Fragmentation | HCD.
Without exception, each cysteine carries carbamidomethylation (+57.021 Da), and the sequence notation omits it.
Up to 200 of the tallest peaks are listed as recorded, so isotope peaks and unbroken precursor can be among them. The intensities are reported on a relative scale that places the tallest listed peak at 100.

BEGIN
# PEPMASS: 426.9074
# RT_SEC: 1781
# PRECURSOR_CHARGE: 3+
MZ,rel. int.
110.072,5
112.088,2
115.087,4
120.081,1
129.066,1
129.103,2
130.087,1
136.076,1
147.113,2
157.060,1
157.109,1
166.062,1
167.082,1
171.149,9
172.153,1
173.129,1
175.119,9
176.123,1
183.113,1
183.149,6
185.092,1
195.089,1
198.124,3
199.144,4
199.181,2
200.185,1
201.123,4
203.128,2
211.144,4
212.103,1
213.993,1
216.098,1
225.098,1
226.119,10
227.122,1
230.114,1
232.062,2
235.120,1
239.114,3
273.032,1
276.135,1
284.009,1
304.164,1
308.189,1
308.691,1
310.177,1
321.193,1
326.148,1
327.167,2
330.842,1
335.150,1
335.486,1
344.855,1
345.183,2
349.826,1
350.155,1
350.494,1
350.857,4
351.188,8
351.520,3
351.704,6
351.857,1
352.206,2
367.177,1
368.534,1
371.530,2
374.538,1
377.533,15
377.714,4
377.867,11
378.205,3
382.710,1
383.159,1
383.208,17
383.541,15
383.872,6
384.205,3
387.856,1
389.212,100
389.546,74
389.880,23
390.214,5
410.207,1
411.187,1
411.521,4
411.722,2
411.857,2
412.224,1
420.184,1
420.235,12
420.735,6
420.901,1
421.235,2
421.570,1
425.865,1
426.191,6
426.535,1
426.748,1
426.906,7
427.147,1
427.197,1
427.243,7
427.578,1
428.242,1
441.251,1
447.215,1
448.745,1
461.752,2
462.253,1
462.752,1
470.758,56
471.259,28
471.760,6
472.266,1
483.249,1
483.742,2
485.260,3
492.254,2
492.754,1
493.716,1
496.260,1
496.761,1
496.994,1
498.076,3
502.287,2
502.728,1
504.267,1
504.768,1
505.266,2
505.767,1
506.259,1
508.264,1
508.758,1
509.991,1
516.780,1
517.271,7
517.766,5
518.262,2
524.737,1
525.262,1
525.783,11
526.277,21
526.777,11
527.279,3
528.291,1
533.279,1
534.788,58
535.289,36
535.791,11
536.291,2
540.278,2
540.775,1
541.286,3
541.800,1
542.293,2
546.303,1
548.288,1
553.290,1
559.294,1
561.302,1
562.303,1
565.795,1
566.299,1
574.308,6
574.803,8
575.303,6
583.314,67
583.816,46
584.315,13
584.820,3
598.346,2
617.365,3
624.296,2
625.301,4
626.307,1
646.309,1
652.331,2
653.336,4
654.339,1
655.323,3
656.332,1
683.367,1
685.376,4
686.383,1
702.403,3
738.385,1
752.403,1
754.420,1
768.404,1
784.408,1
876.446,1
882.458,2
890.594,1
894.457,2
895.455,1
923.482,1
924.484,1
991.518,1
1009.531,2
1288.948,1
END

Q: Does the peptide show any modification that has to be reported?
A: None to report.

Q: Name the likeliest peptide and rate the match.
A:
#1 LPQTHSLGNRR | 99%

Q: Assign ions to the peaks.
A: H immonium 110.07, R-NH3 immonium 112.09, y1-H2O+ 157.11, int(SL-CO) 173.13, y1+ 175.12, y1+ iso1 176.12, int(SL-H2O) 183.11, a2+ 183.15, int(PQ-CO) 198.12, int(SL) 201.12, b2+ 211.14, int(QT-H2O) 212.10, int(HS) 225.10, int(PQ) 226.12, int(PQ) iso1 227.12, int(QT) 230.11, int(TH) 239.11, y5++ 308.19, y5++ iso1 308.69, b3-H2O+ 321.19, int(THS) 326.15, int(PQT) 327.17, y6++ 351.70, y6++ iso1 352.21, y10+++ 389.21, y10+++ iso1 389.55, y10+++ iso2 389.88, y10+++ iso3 390.21, y7-NH3++ 411.72, y7-NH3++ iso1 412.22, y7++ 420.24, y7++ iso1 420.74, precursor-H2O+++ 420.90, y7++ iso2 421.24, precursor+++ 426.91, precursor+++ iso1 427.24, precursor+++ iso2 427.58, y8-H2O++ 461.75, y8-H2O++ iso1 462.25, y8-H2O++ iso2 462.75, y8++ 470.76, y8++ iso1 471.26, y8++ iso2 471.76, y8++ iso3 472.27, y4-NH3+ 485.26, y4+ 502.29, y9-H2O++ 525.78, y9-NH3++ 526.28, y9-NH3++ iso1 526.78, y9-NH3++ iso2 527.28, y9++ 534.79, y9++ iso1 535.29, y9++ iso2 535.79, y9++ iso3 536.29, y10-H2O++ 574.31, y10-NH3++ 574.80, y10-NH3++ iso1 575.30, y10++ 583.31, y10++ iso1 583.82, y10++ iso2 584.32, y10++ iso3 584.82, y5-NH3+ 598.35, y6-NH3+ 685.38, y6-NH3+ iso1 686.38, y6+ 702.40, y8-NH3+ 923.48, y8-NH3+ iso1 924.48